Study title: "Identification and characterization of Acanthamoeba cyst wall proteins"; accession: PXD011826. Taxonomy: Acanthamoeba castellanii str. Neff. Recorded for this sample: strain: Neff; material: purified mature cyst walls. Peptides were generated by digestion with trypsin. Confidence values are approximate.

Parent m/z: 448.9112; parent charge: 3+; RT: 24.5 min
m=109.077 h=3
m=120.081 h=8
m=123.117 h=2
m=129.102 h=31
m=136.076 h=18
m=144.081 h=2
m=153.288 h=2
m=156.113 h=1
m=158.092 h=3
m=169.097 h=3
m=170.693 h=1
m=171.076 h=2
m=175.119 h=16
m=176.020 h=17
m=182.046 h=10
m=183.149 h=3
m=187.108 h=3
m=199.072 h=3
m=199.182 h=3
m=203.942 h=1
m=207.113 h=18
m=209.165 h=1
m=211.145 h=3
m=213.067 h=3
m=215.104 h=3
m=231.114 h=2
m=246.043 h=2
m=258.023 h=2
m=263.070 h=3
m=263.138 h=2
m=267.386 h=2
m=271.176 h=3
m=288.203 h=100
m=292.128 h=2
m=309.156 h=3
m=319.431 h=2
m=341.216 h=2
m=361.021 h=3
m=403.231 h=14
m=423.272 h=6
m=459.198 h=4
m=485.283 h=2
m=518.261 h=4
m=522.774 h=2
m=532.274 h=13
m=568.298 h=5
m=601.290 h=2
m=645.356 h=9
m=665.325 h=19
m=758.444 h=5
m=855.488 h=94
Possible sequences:
1. VDM(+15.99)KPLLEDIR, probability 99%
Modified residues: oxidation on M3; Formula: C58H101N15O19S; Precursor mass error: -0.1 ppm; Matched intensity: 59%; Protein: WH2 motif domain containing protein (ACA1_127630, L8GE17); Protein positions: 148-158; Precursor neutral mass: 1343.712 Da
Annotation:
m=109.077 h=3 = n/a
m=120.081 h=8 = n/a
m=123.117 h=2 = n/a
m=129.102 h=31 = n/a
m=136.076 h=18 = n/a
m=144.081 h=2 = n/a
m=153.288 h=2 = n/a
m=156.113 h=1 = n/a
m=158.092 h=3 = y1-NH3
m=169.097 h=3 = n/a
m=170.693 h=1 = n/a
m=171.076 h=2 = n/a
m=175.119 h=16 = y1
m=176.020 h=17 = n/a
m=182.046 h=10 = n/a
m=183.149 h=3 = int(PL-CO)
m=187.108 h=3 = a2
m=199.072 h=3 = n/a
m=199.182 h=3 = n/a
m=203.942 h=1 = n/a
m=207.113 h=18 = n/a
m=209.165 h=1 = n/a
m=211.145 h=3 = int(PL)
m=213.067 h=3 = n/a
m=215.104 h=3 = b2
m=231.114 h=2 = n/a
m=246.043 h=2 = n/a
m=258.023 h=2 = n/a
m=263.070 h=3 = int(DM(+15.99))
m=263.138 h=2 = n/a
m=267.386 h=2 = n/a
m=271.176 h=3 = y2-NH3
m=288.203 h=100 = y2
m=292.128 h=2 = n/a
m=309.156 h=3 = n/a
m=319.431 h=2 = n/a
m=341.216 h=2 = n/a
m=361.021 h=3 = n/a
m=403.231 h=14 = y3
m=423.272 h=6 = n/a
m=459.198 h=4 = n/a
m=485.283 h=2 = n/a
m=518.261 h=4 = n/a
m=522.774 h=2 = n/a
m=532.274 h=13 = y4
m=568.298 h=5 = int(PLLED)
m=601.290 h=2 = n/a
m=645.356 h=9 = y5
m=665.325 h=19 = n/a
m=758.444 h=5 = y6
m=855.488 h=94 = y7